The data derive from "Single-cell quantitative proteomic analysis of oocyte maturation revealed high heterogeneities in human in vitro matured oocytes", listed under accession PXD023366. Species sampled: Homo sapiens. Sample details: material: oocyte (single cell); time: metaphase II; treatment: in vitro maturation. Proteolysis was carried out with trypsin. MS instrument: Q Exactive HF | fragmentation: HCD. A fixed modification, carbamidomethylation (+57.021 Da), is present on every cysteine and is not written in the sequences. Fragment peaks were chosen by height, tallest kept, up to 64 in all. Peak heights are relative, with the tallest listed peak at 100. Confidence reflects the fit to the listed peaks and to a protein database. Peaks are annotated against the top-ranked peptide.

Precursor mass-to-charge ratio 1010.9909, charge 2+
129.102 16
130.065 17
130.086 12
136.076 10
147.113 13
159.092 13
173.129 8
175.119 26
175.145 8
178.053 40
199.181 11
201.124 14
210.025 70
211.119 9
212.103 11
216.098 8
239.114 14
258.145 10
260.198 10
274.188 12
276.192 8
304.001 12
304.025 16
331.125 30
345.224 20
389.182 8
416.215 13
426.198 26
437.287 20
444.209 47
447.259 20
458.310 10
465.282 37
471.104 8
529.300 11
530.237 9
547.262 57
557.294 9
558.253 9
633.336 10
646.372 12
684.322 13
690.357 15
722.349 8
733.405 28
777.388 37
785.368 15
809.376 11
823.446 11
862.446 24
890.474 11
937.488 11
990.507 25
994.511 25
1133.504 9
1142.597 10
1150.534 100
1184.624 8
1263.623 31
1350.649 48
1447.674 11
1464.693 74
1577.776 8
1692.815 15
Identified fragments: y1 +R at 175.119 | y2 +V at 274.188 | y3 +A at 345.224 | y4 +L at 458.310 | y6 +GM at 646.372 | y7 +S at 733.405 | y8 +E at 862.446 | y9 +Q at 990.507 | y10 +C at 1150.534 | y11 +I at 1263.623 | y12 +S at 1350.649 | y13 +N at 1464.693 | y14 +I at 1577.776 | y15 +D at 1692.815 | b2 +IS at 201.124 | b3 +G at 258.145 | b5 +AD at 444.209 | b6 +I at 557.294 | y10-NH3 at 1133.504 | y13-NH3 at 1447.674 | b5-H2O at 426.198 | a2 at 173.129 | a5 at 416.215 | a6 at 529.300 | internal SGA at 216.098 | internal SGAD at 331.125
Assignment: ISGADINSICQESGMLAVR (secure, 99%)
PTMs: only the fixed ones | Chemical formula: C82H141N25O30S2 | Calculated monoisotopic mass: 2019.9718 Da | Matched intensity: 49% | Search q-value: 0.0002 | Source protein: 26S proteasome regulatory subunit 6B (PSMC4, P43686) | Position in protein: 370-388 | Species: Homo sapiens | Residues whose order the peaks leave open: I1-S2, G14-M15